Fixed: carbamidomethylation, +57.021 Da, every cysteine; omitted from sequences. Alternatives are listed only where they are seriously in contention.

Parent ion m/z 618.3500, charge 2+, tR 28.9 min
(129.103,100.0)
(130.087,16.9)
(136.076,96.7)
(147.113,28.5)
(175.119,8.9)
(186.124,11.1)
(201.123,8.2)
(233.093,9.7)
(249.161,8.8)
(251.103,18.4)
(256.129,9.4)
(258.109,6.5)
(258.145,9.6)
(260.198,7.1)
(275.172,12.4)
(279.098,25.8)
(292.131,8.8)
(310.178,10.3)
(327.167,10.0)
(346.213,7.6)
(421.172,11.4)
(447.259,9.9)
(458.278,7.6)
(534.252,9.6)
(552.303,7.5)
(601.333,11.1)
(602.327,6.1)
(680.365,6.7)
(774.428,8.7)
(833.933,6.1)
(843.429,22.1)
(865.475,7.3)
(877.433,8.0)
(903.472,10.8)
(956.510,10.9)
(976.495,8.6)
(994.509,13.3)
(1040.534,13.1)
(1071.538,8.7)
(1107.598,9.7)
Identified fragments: {"147.113": "y1 +K", "260.198": "y2 +L", "865.475": "y7", "994.509": "y8 +E", "1107.598": "y9 +L", "877.433": "b7", "976.495": "b8 +V", "129.103": "y1-H2O", "130.087": "y1-NH3", "136.076": "imm(Y)"}
Best hit: KLELYDDVLK, probability 0.99
Modifications: none; Formula: C57H94N12O18; Measured neutral mass: 1234.685 Da

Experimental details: Recorded for this sample: organism: Plasmodium falciparum; strain: NF54; extract: streptavidin pull-down of biotinylated proteins; method: nanoLC-MS/MS Orbitrap Exploris 480 DDA positive mode. The protease here was trypsin. Fragmentation method: HCD.